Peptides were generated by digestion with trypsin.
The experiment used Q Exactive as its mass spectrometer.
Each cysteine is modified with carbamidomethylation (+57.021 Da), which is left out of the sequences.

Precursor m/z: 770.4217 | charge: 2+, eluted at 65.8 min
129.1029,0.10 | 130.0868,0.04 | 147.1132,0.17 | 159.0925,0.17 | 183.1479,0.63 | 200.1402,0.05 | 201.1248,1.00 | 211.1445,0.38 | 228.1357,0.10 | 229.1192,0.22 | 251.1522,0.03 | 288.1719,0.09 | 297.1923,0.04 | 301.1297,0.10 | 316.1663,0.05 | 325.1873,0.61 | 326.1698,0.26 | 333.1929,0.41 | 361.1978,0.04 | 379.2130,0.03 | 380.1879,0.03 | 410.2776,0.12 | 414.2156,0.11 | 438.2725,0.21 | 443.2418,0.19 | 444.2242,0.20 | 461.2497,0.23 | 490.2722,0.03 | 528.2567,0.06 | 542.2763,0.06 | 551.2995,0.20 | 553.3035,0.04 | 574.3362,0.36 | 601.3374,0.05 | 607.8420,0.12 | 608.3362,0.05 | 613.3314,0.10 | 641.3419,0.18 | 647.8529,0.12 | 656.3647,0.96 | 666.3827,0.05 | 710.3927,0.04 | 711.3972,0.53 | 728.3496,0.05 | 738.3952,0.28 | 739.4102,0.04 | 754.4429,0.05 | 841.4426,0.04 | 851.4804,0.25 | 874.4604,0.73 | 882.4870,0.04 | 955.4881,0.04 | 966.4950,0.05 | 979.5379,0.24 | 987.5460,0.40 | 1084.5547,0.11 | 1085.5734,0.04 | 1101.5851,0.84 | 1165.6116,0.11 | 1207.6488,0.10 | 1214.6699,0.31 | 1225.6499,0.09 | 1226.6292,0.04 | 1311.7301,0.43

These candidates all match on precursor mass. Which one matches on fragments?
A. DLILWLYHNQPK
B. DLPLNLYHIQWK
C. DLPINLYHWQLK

B - DLPLNLYHIQWK. Counting the matched b and y ions gives 6 for A, 18 for B and 16 for C.

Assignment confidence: 99%
Annotated peaks: 147.11 y(1), 333.19 y(2), 461.25 y(3), 574.34 y(4), 711.40 y(5), 874.46 y(6), 987.55 y(7), 1101.59 y(8), 551.30 y(8)^2+, 1214.67 y(9), 607.84 y(9)^2+, 1311.73 y(10), 656.36 y(10)^2+, 229.12 b(2), 326.17 b(3), 553.30 b(5), 666.38 b(6), 1207.65 b(10), 129.10 y(1)-H2O, 130.09 y(1)-NH3, 316.17 y(2)-NH3, 443.24 y(3)-H2O, 444.22 y(3)-NH3, 1084.55 y(8)-NH3, 647.85 y(10)-NH3^2+, 201.12 a(2), 183.15 int LP-CO, 200.14 int LN-CO, 211.14 int LP, 228.14 int LN, 251.15 int HI, 301.13 int YH, 325.19 int PLN, 379.21 int HIQ, 414.22 int LYH, 438.27 int LPLN, 528.26 int NLYH, 542.28 int YHIQ, 601.34 int PLNLY, 738.40 int PLNLYH, 159.09 imm W